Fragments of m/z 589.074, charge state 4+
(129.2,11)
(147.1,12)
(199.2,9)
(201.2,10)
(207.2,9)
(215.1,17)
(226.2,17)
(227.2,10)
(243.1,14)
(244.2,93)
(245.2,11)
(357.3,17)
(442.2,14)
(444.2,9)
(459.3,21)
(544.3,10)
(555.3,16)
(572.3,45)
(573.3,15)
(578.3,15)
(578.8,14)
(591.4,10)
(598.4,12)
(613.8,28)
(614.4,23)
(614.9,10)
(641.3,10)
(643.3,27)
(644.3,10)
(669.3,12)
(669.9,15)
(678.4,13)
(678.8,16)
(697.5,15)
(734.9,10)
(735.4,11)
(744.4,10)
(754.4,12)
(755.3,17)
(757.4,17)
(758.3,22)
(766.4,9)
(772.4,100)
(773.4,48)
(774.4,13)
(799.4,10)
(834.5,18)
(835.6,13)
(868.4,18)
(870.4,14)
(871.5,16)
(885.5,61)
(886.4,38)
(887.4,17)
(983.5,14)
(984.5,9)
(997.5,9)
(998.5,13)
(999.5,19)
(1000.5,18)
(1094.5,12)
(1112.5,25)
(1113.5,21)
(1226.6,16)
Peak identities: y1 +K = 147.1, y2 +P = 244.2, y3 +L = 357.3, y5 +QI = 598.4, y6 +V = 697.5, y7 +H = 834.5, y8 +Y = 997.5, y10^2 +GT = 578.3, y11 +A = 1226.6, y11^2 = 613.8, y12^2 +E = 678.4, y13^2 +L = 735.4, b4 = 459.3, b5 +I = 572.3, b6 +A = 643.3, b7 +E = 772.4, b8 +I = 885.5, b9 +L = 998.5, b18^2 = 999.5, y2-H2O = 226.2, b4-NH3 = 442.2, b7-H2O = 754.4, b7-NH3 = 755.3, a5 = 544.3, a7 = 744.4, b5-NH3 or b10-H2O^2 = 555.3, b5 13C = 573.3, b6 13C = 644.3, b7 13C = 773.4, b8 13C = 886.4
Suggested sequence: KSENIAEILEAGTYHVQILPK [near certain, 99%]
Modified residues: none | Theoretical neutral mass: 2352.2689 Da | Matched intensity: 61% | Bonds covered: 15 of 20 | Protein match: Peptidase-like (Tery_1891, Q114C7) | Organism: Trichodesmium erythraeum | Observed mass: 2352.267 Da | Order not shown by the fragments: K1-N4, G12-T13, Q17-I18

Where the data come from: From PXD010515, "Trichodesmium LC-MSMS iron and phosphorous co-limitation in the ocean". In terms of species, the sample is from Trichodesmium erythraeum IMS101. Sample details: strain: IMS101. Digestion enzyme: trypsin. Instrument used: Orbitrap Fusion. Fragments were measured at unit resolution, so match them within 0.5 m/z.